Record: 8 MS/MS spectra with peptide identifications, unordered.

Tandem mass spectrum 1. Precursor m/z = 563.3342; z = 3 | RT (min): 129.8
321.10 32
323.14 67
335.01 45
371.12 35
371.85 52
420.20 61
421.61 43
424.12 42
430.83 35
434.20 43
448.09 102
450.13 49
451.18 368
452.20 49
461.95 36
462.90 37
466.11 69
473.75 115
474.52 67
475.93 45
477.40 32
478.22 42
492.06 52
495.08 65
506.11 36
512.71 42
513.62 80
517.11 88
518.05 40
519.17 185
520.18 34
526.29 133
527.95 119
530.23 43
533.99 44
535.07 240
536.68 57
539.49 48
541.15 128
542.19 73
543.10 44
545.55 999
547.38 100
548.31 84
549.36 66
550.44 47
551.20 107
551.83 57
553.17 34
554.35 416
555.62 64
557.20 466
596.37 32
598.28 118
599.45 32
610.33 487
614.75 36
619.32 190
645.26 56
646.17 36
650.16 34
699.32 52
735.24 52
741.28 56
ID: [TMTpro]-NLISQETFK[TMTpro] 90%
PTMs: a TMTpro tag on the N-terminus and a TMTpro tag on K9 | Elemental formula: C64[13C]14H128N14[15N]4O22 | Mass error: +0.4 ppm | Bond coverage: 2 of 8
Ions assigned:
321.10 32 ?
323.14 67 ?
335.01 45 ?
371.12 35 ?
371.85 52 ?
420.20 61 ?
421.61 43 ?
424.12 42 ?
430.83 35 ?
434.20 43 ?
448.09 102 ?
450.13 49 ?
451.18 368 y1
452.20 49 y1 isotope
461.95 36 ?
462.90 37 ?
466.11 69 ?
473.75 115 ?
474.52 67 ?
475.93 45 ?
477.40 32 ?
478.22 42 ?
492.06 52 ?
495.08 65 ?
506.11 36 ?
512.71 42 ?
513.62 80 ?
517.11 88 ?
518.05 40 ?
519.17 185 ?
520.18 34 ?
526.29 133 ?
527.95 119 ?
530.23 43 ?
533.99 44 ?
535.07 240 ?
536.68 57 ?
539.49 48 ?
541.15 128 ?
542.19 73 ?
543.10 44 ?
545.55 999 b7++
547.38 100 ?
548.31 84 ?
549.36 66 ?
550.44 47 ?
551.20 107 ?
551.83 57 ?
553.17 34 ?
554.35 416 ?
555.62 64 ?
557.20 466 prec-H2O+++
596.37 32 ?
598.28 118 y2
599.45 32 y2 isotope
610.33 487 b8-H2O++
614.75 36 ?
619.32 190 b8++
645.26 56 ?
646.17 36 ?
650.16 34 ?
699.32 52 ?
735.24 52 ?
741.28 56 ?

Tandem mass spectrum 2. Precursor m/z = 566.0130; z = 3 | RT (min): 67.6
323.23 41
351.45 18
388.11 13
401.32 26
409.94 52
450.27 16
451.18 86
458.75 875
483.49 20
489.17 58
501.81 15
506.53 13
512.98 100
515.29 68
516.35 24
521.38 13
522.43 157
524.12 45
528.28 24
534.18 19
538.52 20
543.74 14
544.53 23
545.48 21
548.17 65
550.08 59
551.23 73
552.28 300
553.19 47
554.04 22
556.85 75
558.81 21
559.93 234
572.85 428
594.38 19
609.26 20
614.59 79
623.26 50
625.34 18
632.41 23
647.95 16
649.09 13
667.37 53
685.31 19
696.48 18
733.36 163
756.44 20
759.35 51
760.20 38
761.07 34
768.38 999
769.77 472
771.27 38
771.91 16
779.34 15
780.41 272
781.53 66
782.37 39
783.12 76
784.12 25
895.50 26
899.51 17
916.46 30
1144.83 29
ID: [TMTpro]-RQIVDLDTK[TMTpro] 99%
PTMs: a TMTpro tag on the N-terminus and a TMTpro tag on K9 | Elemental formula: C62[13C]14H132N16[15N]4O22 | Mass error: -0.3 ppm | Bond coverage: 5 of 8 | Protein: p53 and DNA damage-regulated protein 1 (Pdrg1, P59048) | Species: Mus musculus
Ions assigned:
323.23 41 ?
351.45 18 ?
388.11 13 ?
401.32 26 b4++
409.94 52 ?
450.27 16 ?
451.18 86 y1
458.75 875 b5++
483.49 20 ?
489.17 58 ?
501.81 15 ?
506.53 13 ?
512.98 100 ?
515.29 68 b6++
516.35 24 ?
521.38 13 ?
522.43 157 ?
524.12 45 ?
528.28 24 ?
534.18 19 ?
538.52 20 ?
543.74 14 ?
544.53 23 ?
545.48 21 ?
548.17 65 ?
550.08 59 ?
551.23 73 ?
552.28 300 y2
553.19 47 y2 isotope
554.04 22 ?
556.85 75 ?
558.81 21 ?
559.93 234 prec-H2O+++
572.85 428 b7++
594.38 19 ?
609.26 20 ?
614.59 79 ?
623.26 50 b8++
625.34 18 ?
632.41 23 ?
647.95 16 ?
649.09 13 ?
667.37 53 y3
685.31 19 ?
696.48 18 ?
733.36 163 ?
756.44 20 ?
759.35 51 ?
760.20 38 ?
761.07 34 ?
768.38 999 ?
769.77 472 ?
771.27 38 ?
771.91 16 ?
779.34 15 ?
780.41 272 y4
781.53 66 y4 isotope
782.37 39 ?
783.12 76 ?
784.12 25 ?
895.50 26 y5
899.51 17 ?
916.46 30 b5
1144.83 29 ?

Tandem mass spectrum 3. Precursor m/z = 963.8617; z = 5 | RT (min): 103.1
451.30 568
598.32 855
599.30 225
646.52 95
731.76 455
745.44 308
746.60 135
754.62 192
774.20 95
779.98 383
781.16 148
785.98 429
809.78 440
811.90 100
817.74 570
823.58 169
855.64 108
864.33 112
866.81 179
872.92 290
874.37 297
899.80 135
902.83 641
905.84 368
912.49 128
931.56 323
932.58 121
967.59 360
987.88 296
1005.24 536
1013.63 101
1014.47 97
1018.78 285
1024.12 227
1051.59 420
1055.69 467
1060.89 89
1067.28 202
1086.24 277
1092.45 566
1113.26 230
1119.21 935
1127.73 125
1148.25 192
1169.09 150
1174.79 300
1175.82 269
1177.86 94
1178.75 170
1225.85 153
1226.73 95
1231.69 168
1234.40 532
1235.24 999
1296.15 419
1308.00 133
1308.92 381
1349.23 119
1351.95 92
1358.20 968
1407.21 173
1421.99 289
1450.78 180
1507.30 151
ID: [TMTpro]-DYGPRPDADSESDNSDNNTIFVQGLGEGVSTDQVGEFFK[TMTpro] 99%
PTMs: a TMTpro tag on the N-terminus and a TMTpro tag on K39 | Elemental formula: C195[13C]14H314N50[15N]4O76 | Mass error: +0.1 ppm | Bond coverage: 14 of 38 | Protein: TAF15 RNA polymerase II, TATA box binding protein (TBP)-associated factor (Taf15, Q8BQ46) | Species: Mus musculus
Ions assigned:
451.30 568 y1
598.32 855 y2
599.30 225 y2 isotope
646.52 95 b9++
731.76 455 ?
745.44 308 y3
746.60 135 y3 isotope
754.62 192 b11++
774.20 95 ?
779.98 383 ?
781.16 148 ?
785.98 429 ?
809.78 440 ?
811.90 100 ?
817.74 570 ?
823.58 169 ?
855.64 108 b13++
864.33 112 ?
866.81 179 ?
872.92 290 ?
874.37 297 y4 or y13++
899.80 135 ?
902.83 641 ?
905.84 368 ?
912.49 128 b14++
931.56 323 y5
932.58 121 y5 isotope
967.59 360 ?
987.88 296 ?
1005.24 536 ?
1013.63 101 b16++ or y6-NH3
1014.47 97 ?
1018.78 285 ?
1024.12 227 ?
1051.59 420 y17++
1055.69 467 ?
1060.89 89 ?
1067.28 202 ?
1086.24 277 ?
1092.45 566 ?
1113.26 230 ?
1119.21 935 ?
1127.73 125 b18++
1148.25 192 ?
1169.09 150 b19-H2O++
1174.79 300 y19++
1175.82 269 ?
1177.86 94 b19++
1178.75 170 ?
1225.85 153 ?
1226.73 95 ?
1231.69 168 ?
1234.40 532 b20++
1235.24 999 ?
1296.15 419 ?
1308.00 133 b21++
1308.92 381 ?
1349.23 119 ?
1351.95 92 ?
1358.20 968 ?
1407.21 173 ?
1421.99 289 b23++
1450.78 180 ?
1507.30 151 ?

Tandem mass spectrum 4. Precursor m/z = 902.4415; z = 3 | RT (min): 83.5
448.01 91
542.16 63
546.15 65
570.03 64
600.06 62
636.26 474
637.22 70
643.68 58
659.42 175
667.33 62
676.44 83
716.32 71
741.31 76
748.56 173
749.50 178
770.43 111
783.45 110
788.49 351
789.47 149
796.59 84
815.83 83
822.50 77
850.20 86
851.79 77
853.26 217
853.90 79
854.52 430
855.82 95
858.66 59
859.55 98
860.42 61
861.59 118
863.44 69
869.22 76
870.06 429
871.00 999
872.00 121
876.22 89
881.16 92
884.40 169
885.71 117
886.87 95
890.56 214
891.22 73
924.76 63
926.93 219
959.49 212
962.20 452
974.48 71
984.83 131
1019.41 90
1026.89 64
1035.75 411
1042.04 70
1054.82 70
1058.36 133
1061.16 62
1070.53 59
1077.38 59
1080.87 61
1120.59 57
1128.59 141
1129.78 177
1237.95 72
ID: [TMTpro]-QLIEPVQYDEQGM[Oxidation]AFSTSEGR 99%
PTMs: a TMTpro tag on the N-terminus and oxidation on M13 | Elemental formula: C110[13C]7H182N28[15N]2O41S | Mass error: +1.9 ppm | Bond coverage: 11 of 20 | Protein: Small ribosomal subunit protein uS9m (Mrps9, Q9D7N3) | Species: Mus musculus
Ions assigned:
448.01 91 y4
542.16 63 ?
546.15 65 ?
570.03 64 ?
600.06 62 ?
636.26 474 y6
637.22 70 y6 isotope
643.68 58 ?
659.42 175 b3
667.33 62 ?
676.44 83 ?
716.32 71 ?
741.31 76 ?
748.56 173 ?
749.50 178 ?
770.43 111 b4-H2O
783.45 110 y7
788.49 351 b4
789.47 149 b4 isotope
796.59 84 ?
815.83 83 ?
822.50 77 ?
850.20 86 ?
851.79 77 ?
853.26 217 b12++
853.90 79 ?
854.52 430 y8
855.82 95 ?
858.66 59 ?
859.55 98 ?
860.42 61 ?
861.59 118 y15++
863.44 69 ?
869.22 76 ?
870.06 429 ?
871.00 999 ?
872.00 121 ?
876.22 89 ?
881.16 92 ?
884.40 169 ?
885.71 117 b5
886.87 95 ?
890.56 214 ?
891.22 73 ?
924.76 63 ?
926.93 219 b13++
959.49 212 y17++
962.20 452 b14++
974.48 71 ?
984.83 131 b6
1019.41 90 ?
1026.89 64 ?
1035.75 411 b15++
1042.04 70 ?
1054.82 70 ?
1058.36 133 y10
1061.16 62 ?
1070.53 59 ?
1077.38 59 ?
1080.87 61 y19++
1120.59 57 b17-H2O++
1128.59 141 ?
1129.78 177 b17++
1237.95 72 ?

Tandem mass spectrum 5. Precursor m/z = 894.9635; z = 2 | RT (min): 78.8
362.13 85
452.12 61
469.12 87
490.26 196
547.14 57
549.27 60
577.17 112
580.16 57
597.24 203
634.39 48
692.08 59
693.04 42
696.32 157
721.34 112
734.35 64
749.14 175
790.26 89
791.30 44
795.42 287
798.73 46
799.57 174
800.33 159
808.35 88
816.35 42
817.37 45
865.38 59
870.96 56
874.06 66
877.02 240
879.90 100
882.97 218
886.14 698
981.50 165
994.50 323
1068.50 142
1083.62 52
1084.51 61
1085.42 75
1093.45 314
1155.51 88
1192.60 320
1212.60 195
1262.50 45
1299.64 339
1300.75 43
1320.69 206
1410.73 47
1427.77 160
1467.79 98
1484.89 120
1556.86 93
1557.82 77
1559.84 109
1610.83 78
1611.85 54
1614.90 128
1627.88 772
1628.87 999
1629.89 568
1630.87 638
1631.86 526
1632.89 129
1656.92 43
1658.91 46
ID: [TMTpro]-GQSGSSGEVVQFFR 99%
PTMs: a TMTpro tag on the N-terminus | Elemental formula: C72[13C]7H122N20[15N]2O25 | Mass error: -0.1 ppm | Bond coverage: 13 of 13 | Protein: Putative RNA polymerase II subunit B1 CTD phosphatase Rpap2 (Rpap2, Q8VC34) | Species: Mus musculus
Ions assigned:
362.13 85 b1
452.12 61 y3-NH3
469.12 87 y3
490.26 196 b2
547.14 57 ?
549.27 60 a3
577.17 112 b3
580.16 57 ?
597.24 203 y4
634.39 48 b4
692.08 59 ?
693.04 42 ?
696.32 157 y5
721.34 112 b5
734.35 64 ?
749.14 175 ?
790.26 89 b6-H2O
791.30 44 ?
795.42 287 y6
798.73 46 ?
799.57 174 ?
800.33 159 ?
808.35 88 b6
816.35 42 ?
817.37 45 ?
865.38 59 b7
870.96 56 ?
874.06 66 ?
877.02 240 ?
879.90 100 ?
882.97 218 ?
886.14 698 prec-H2O++
981.50 165 y8
994.50 323 b8
1068.50 142 y9
1083.62 52 ?
1084.51 61 ?
1085.42 75 ?
1093.45 314 b9
1155.51 88 y10
1192.60 320 b10
1212.60 195 y11
1262.50 45 ?
1299.64 339 y12
1300.75 43 y12 isotope
1320.69 206 b11
1410.73 47 y13-NH3
1427.77 160 y13
1467.79 98 b12
1484.89 120 ?
1556.86 93 ?
1557.82 77 ?
1559.84 109 ?
1610.83 78 ?
1611.85 54 ?
1614.90 128 b13
1627.88 772 ?
1628.87 999 ?
1629.89 568 ?
1630.87 638 ?
1631.86 526 ?
1632.89 129 ?
1656.92 43 ?
1658.91 46 ?

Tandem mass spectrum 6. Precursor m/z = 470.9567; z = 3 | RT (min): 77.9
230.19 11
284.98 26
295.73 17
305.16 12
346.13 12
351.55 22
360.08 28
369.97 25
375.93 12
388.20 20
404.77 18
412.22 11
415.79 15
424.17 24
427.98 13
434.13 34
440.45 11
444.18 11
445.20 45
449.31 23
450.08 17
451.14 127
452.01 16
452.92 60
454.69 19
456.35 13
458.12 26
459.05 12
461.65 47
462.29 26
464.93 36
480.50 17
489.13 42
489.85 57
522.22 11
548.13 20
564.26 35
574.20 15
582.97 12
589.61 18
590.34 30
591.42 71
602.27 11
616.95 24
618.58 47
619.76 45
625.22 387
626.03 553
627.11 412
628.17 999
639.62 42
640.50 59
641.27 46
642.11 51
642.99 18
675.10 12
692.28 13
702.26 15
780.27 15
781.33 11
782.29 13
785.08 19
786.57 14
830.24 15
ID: [TMTpro]-ERALDAK[TMTpro] 90%
PTMs: a TMTpro tag on the N-terminus and a TMTpro tag on K7 | Elemental formula: C49[13C]14H109N13[15N]4O18 | Mass error: -0.3 ppm | Bond coverage: 4 of 6 | Protein: Centrosomal protein of 162 kDa (Cep162, Q6ZQ06) | Species: Mus musculus
Ions assigned:
230.19 11 ?
284.98 26 ?
295.73 17 ?
305.16 12 ?
346.13 12 ?
351.55 22 ?
360.08 28 ?
369.97 25 ?
375.93 12 ?
388.20 20 ?
404.77 18 ?
412.22 11 ?
415.79 15 ?
424.17 24 ?
427.98 13 ?
434.13 34 b1
440.45 11 ?
444.18 11 ?
445.20 45 b5++
449.31 23 ?
450.08 17 ?
451.14 127 y1
452.01 16 y1 isotope
452.92 60 ?
454.69 19 ?
456.35 13 ?
458.12 26 ?
459.05 12 ?
461.65 47 ?
462.29 26 ?
464.93 36 ?
480.50 17 ?
489.13 42 y6++
489.85 57 ?
522.22 11 ?
548.13 20 ?
564.26 35 ?
574.20 15 ?
582.97 12 ?
589.61 18 ?
590.34 30 b2
591.42 71 ?
602.27 11 ?
616.95 24 ?
618.58 47 ?
619.76 45 ?
625.22 387 ?
626.03 553 ?
627.11 412 ?
628.17 999 ?
639.62 42 ?
640.50 59 ?
641.27 46 ?
642.11 51 ?
642.99 18 ?
675.10 12 ?
692.28 13 ?
702.26 15 ?
780.27 15 ?
781.33 11 ?
782.29 13 ?
785.08 19 ?
786.57 14 ?
830.24 15 ?

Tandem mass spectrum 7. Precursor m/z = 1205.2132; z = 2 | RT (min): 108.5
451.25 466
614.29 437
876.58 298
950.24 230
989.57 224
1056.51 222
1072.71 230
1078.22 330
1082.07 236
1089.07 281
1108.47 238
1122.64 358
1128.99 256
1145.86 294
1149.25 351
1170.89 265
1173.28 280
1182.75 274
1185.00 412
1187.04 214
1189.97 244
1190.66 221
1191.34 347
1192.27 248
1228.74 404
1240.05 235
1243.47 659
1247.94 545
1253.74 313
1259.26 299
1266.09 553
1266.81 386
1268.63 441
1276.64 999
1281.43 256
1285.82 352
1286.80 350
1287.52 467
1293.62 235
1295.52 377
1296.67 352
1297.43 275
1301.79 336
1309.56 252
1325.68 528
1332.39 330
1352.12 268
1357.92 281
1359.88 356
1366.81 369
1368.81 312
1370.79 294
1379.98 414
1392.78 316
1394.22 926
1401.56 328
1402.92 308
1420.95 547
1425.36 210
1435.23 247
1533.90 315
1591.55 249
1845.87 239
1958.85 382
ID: [TMTpro]-TGLSSEQTVNVLAQILK[TMTpro] 90%
PTMs: a TMTpro tag on the N-terminus and a TMTpro tag on K17 | Elemental formula: C94[13C]14H187N23[15N]4O33 | Mass error: -0.7 ppm | Bond coverage: 6 of 16 | Protein: General transcription factor IIF subunit 1 (Gtf2f1, Q3THK3) | Species: Mus musculus
Ions assigned:
451.25 466 y1
614.29 437 ?
876.58 298 y5
950.24 230 ?
989.57 224 y6
1056.51 222 ?
1072.71 230 ?
1078.22 330 ?
1082.07 236 ?
1089.07 281 ?
1108.47 238 b8
1122.64 358 ?
1128.99 256 ?
1145.86 294 ?
1149.25 351 ?
1170.89 265 ?
1173.28 280 ?
1182.75 274 ?
1185.00 412 ?
1187.04 214 ?
1189.97 244 ?
1190.66 221 b9-NH3
1191.34 347 ?
1192.27 248 ?
1228.74 404 ?
1240.05 235 ?
1243.47 659 ?
1247.94 545 ?
1253.74 313 ?
1259.26 299 ?
1266.09 553 ?
1266.81 386 ?
1268.63 441 ?
1276.64 999 ?
1281.43 256 ?
1285.82 352 ?
1286.80 350 ?
1287.52 467 ?
1293.62 235 a10
1295.52 377 ?
1296.67 352 ?
1297.43 275 ?
1301.79 336 y9
1309.56 252 ?
1325.68 528 ?
1332.39 330 ?
1352.12 268 ?
1357.92 281 ?
1359.88 356 ?
1366.81 369 ?
1368.81 312 ?
1370.79 294 ?
1379.98 414 ?
1392.78 316 ?
1394.22 926 ?
1401.56 328 ?
1402.92 308 y10
1420.95 547 b11
1425.36 210 ?
1435.23 247 ?
1533.90 315 b12
1591.55 249 ?
1845.87 239 b15
1958.85 382 ?

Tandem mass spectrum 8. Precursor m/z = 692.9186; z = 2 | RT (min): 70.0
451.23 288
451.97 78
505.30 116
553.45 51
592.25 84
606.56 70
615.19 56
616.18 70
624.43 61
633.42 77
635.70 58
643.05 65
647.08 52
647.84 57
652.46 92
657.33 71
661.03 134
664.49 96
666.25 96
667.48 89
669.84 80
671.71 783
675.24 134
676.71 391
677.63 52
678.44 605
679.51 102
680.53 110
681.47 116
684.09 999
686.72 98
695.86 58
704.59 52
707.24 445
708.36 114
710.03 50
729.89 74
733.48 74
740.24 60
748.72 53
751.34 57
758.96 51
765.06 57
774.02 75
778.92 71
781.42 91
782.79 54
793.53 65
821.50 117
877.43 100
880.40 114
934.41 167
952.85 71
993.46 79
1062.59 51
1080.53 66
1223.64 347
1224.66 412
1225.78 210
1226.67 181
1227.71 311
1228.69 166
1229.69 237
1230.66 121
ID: [TMTpro]-SLSDNLK[TMTpro] 99%
PTMs: a TMTpro tag on the N-terminus and a TMTpro tag on K7 | Elemental formula: C48[13C]14H107N11[15N]4O19 | Mass error: +0.6 ppm | Bond coverage: 5 of 6
Ions assigned:
451.23 288 y1
451.97 78 ?
505.30 116 b2
553.45 51 ?
592.25 84 b3
606.56 70 ?
615.19 56 ?
616.18 70 ?
624.43 61 ?
633.42 77 ?
635.70 58 ?
643.05 65 ?
647.08 52 ?
647.84 57 ?
652.46 92 ?
657.33 71 ?
661.03 134 ?
664.49 96 ?
666.25 96 ?
667.48 89 ?
669.84 80 ?
671.71 783 ?
675.24 134 ?
676.71 391 ?
677.63 52 ?
678.44 605 y3
679.51 102 y3 isotope
680.53 110 ?
681.47 116 ?
684.09 999 prec-H2O++
686.72 98 ?
695.86 58 ?
704.59 52 ?
707.24 445 b4
708.36 114 b4 isotope
710.03 50 ?
729.89 74 ?
733.48 74 ?
740.24 60 ?
748.72 53 ?
751.34 57 ?
758.96 51 ?
765.06 57 ?
774.02 75 ?
778.92 71 ?
781.42 91 ?
782.79 54 ?
793.53 65 ?
821.50 117 ?
877.43 100 ?
880.40 114 y5
934.41 167 b6
952.85 71 ?
993.46 79 y6
1062.59 51 ?
1080.53 66 ?
1223.64 347 ?
1224.66 412 ?
1225.78 210 ?
1226.67 181 ?
1227.71 311 ?
1228.69 166 ?
1229.69 237 ?
1230.66 121 ?

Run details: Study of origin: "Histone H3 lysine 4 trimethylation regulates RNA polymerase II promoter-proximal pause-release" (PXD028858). The specimen is from Mus musculus. Cell lysates immunoprecipitated with anti-RNAPII (8WG16) or IgG, on-bead trypsin/LysC digestion, TMTpro labelling, pooled, high-pH reversed-phase fractionation into 4 fractions plus unfractionated; nanoAcquity LC on Orbitrap Fusion Lumos. The sample: strain: E14 embryonic stem cells, DPY30-mAID; material: cells; extract: immunoprecipitate; mixed conditions: vehicle (DMSO) 0 h and auxin 8 h; anti-RNA polymerase II and IgG control pull-downs. The protein sample was treated with trypsin for digestion. Recorded with CID fragmentation (instrument: Orbitrap Fusion Lumos). Fragments were measured at unit resolution, so match them within 0.5 m/z.